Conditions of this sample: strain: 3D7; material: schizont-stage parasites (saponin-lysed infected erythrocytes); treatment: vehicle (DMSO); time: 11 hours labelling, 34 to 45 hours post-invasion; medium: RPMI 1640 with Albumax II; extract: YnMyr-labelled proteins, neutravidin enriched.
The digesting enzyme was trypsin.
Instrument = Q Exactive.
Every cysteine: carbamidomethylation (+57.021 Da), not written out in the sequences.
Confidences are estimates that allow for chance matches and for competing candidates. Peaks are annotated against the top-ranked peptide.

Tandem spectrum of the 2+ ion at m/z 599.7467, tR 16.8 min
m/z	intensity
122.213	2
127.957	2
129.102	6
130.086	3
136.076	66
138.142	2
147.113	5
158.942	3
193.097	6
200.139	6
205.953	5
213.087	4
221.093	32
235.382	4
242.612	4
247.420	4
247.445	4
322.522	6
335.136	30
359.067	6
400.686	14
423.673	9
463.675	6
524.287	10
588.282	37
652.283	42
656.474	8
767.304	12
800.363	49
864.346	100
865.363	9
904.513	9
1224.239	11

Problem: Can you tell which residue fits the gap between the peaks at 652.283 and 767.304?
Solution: Measured gap 115.021 versus residue mass 115.027: a match to aspartate (D).

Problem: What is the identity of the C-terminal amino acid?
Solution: K, that is, lysine.

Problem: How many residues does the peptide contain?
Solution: Residues: 11.

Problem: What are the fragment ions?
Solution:
y1-H2O: 129.10
y1-NH3: 130.09
Imm-Y: 136.08
y1: 147.11
a2: 193.10
internal PD: 213.09
b2: 221.09
b3: 335.14
y8-H2O++: 423.67
y6-CH4SO: 588.28
y6: 652.28
y7: 767.30
y8-CH4SO: 800.36

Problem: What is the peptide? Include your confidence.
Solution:
* YGNPDGPGM(+15.99)M(+15.99)K (good, 90%)
* YGNPDGP(+15.99)GM(+15.99)MK (speculative, 5%)
* YGNPDGP(+15.99)GMM(+15.99)K (speculative, 5%)
The site of the modification is ambiguous.

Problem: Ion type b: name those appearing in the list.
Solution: b2 and b3.

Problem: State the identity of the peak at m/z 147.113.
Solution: It is y1 at m/z 147.113: the last residue (K), charge 1+.

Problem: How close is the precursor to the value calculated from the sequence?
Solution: That is an error of -0.5 ppm, since the calculated m/z is 599.7470.